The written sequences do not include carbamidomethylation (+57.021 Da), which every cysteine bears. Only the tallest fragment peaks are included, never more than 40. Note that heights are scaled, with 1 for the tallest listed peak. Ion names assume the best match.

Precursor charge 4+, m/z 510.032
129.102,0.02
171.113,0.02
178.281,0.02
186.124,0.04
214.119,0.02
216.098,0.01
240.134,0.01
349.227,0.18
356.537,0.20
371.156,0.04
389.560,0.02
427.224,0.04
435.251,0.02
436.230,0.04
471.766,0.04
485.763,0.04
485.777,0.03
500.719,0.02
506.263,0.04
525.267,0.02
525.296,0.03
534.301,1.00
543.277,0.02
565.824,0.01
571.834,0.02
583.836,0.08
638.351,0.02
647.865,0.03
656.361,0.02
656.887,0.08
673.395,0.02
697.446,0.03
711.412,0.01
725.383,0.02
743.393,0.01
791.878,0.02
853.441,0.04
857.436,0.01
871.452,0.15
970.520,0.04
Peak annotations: 534.301 [y10^2+], 356.537 [y10^3+], 349.227 [y6^2+], 871.452 [b8], 583.836 [y11^2+], 371.156 [internal-PTGD], 485.763 [b9^2+], 186.124 [internal-KG], 436.230 [b8^2+], 970.520 [b9], 853.441 [b8-18], 427.224 [b8-18^2+], 697.446 [y6], 525.296 [y10-18^2+], 485.777 [y9^2+], 647.865 [y12^2+], 435.251 [y8^2+], 525.267 [b5-18], 638.351 [b6-18], 656.361 [b6], 543.277 [b5], 725.383 [b7-18], 171.113 [internal-GI], 389.560 [y11^3+], 240.134 [b2-18], 743.393 [b7], 216.098 [internal-SQ]
Hits:
#1 EKGIDLSQVPTGDPLGRVR, probability 90%
Molecular formula: C87H149N27O29 | Calculated mass: 2036.1015 Da | Intensity explained: 87% | Backbone bonds with an ion: 8 of 18 | Precursor neutral mass: 2036.099 Da | Stretches of unproven order: E1-D5, G12-D13, P14-R19

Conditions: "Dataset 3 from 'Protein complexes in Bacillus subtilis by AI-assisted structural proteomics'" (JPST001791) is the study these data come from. Sample: Bacillus subtilis subsp. subtilis str. 168. Protein cleavage by trypsin. Analysis was carried out on Orbitrap Fusion Lumos.